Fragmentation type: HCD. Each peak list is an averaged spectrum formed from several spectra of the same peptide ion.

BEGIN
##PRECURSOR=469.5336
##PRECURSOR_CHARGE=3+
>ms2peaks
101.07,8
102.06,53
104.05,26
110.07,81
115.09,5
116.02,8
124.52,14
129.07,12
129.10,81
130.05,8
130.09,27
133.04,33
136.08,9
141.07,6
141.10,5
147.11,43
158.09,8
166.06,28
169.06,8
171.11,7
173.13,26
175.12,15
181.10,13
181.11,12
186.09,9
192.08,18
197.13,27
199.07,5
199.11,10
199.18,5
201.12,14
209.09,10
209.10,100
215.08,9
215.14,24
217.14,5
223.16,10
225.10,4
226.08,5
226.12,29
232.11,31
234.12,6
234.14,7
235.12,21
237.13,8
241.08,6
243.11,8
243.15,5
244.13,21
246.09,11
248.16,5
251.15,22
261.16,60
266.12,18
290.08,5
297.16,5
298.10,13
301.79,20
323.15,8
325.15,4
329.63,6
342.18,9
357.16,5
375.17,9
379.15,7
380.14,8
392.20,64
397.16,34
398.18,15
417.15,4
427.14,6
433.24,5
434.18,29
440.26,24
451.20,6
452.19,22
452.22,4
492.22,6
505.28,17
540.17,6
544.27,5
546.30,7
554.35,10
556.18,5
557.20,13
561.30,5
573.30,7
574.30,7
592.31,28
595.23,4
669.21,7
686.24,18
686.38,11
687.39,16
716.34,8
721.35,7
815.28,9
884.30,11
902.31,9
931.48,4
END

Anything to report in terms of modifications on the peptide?
Yes, carbamidomethylation on C1 and carbamidomethylation on C4.

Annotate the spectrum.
{"y1": 147.11, "y2": 261.16, "y3": 392.20, "y4": 505.28, "y5": 592.31, "y6": 721.35, "b3": 397.16, "b4": 557.20, "b5": 686.24, "b6": 815.28, "b7": 902.31, "y1-H2O": 129.10, "y1-NH3": 130.09, "y2-H2O": 243.15, "y2-NH3": 244.13, "y3-NH3": 375.17, "y5-H2O": 574.30, "b3-H2O": 379.15, "b7-H2O": 884.30, "a1": 133.04, "a2": 232.11, "int. HC(cam)E": 427.14, "int. HC(cam)EE": 556.18, "imm. E": 102.06, "imm. M": 104.05, "imm. H": 110.07}

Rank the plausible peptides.
1. C(cam)VHC(cam)EESIMNK (confident, 99%)

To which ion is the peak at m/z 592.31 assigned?
The signal at m/z 592.31 corresponds to y5, namely the last 5 residues (SIMNK), charge 1+.

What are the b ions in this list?
b3, b4, b5, b6 and b7.

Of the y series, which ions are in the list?
y1, y2, y3, y4, y5 and y6.